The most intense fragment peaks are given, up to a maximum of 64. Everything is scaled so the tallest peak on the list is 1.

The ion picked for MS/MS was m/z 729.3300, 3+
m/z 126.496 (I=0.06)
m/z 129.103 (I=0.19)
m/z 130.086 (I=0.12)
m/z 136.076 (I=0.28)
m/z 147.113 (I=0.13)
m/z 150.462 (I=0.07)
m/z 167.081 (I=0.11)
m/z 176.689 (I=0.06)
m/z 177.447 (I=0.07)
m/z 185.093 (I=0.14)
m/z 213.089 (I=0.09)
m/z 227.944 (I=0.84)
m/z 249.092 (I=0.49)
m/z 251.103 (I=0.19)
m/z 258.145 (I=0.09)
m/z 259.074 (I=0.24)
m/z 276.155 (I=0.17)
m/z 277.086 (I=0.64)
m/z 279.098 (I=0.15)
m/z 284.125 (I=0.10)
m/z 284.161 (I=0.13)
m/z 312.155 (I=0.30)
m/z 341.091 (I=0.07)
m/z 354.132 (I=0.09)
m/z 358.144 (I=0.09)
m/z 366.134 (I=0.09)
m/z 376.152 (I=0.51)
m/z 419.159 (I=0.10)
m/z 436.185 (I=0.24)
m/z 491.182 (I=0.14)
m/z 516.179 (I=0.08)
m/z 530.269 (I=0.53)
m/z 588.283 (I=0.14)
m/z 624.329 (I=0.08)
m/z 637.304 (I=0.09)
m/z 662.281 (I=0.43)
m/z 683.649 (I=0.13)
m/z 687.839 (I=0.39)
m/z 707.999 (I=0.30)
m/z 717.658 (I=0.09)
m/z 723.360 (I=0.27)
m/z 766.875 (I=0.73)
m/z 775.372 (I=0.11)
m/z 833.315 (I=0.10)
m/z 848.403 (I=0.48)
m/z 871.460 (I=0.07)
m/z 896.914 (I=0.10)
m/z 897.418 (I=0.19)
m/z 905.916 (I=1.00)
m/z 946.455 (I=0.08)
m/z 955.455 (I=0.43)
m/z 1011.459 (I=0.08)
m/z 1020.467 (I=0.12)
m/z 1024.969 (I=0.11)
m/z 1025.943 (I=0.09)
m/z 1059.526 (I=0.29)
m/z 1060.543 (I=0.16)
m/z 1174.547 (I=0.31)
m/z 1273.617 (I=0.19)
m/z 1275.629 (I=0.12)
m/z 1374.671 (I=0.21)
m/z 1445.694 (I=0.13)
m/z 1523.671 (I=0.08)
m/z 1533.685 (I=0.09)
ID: M[+15.9949]EVDYSATVDQRLPEC[+57.0215]EK - high, 99%
Formula: C90H144N24O35S2; Explained intensity: 77%
Fragment matches:
* 129.103 = y1-H2O
* 130.086 = y1-NH3
* 136.076 = immonium Y
* 147.113 = y1
* 213.089 = b2-CH4SO
* 249.092 = a2
* 251.103 = internal YS
* 258.145 = y2-H2O
* 259.074 = b2-H2O
* 276.155 = y2
* 277.086 = b2
* 279.098 = internal DY
* 312.155 = b3-CH4SO
* 358.144 = b3-H2O
* 376.152 = b3
* 419.159 = y3-NH3
* 436.185 = y3
* 491.182 = b4
* 516.179 = internal PEC[+57.0215]E
* 530.269 = y8^2+
* 637.304 = y10^2+
* 662.281 = y5
* 687.839 = y11^2+
* 707.999 = prec-CH4SO^3+
* 723.360 = y12^2+
* 766.875 = y13^2+
* 775.372 = y6
* 848.403 = y14^2+
* 896.914 = y15-H2O^2+
* 897.418 = y15-NH3^2+
* 905.916 = y15^2+
* 946.455 = y16-H2O^2+
* 955.455 = y16^2+
* 1011.459 = y17-NH3^2+
* 1059.526 = y8
* 1174.547 = y9
* 1273.617 = y10
* 1374.671 = y11
* 1445.694 = y12

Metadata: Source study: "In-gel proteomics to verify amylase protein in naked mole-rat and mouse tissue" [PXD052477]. The study's record names Mus musculus and Heterocephalus glaber. Recorded for this sample: extract: in-gel tryptic digest. Digestion of the proteins employed trypsin. Precursors were fragmented using HCD; instrument: Orbitrap Exploris 480.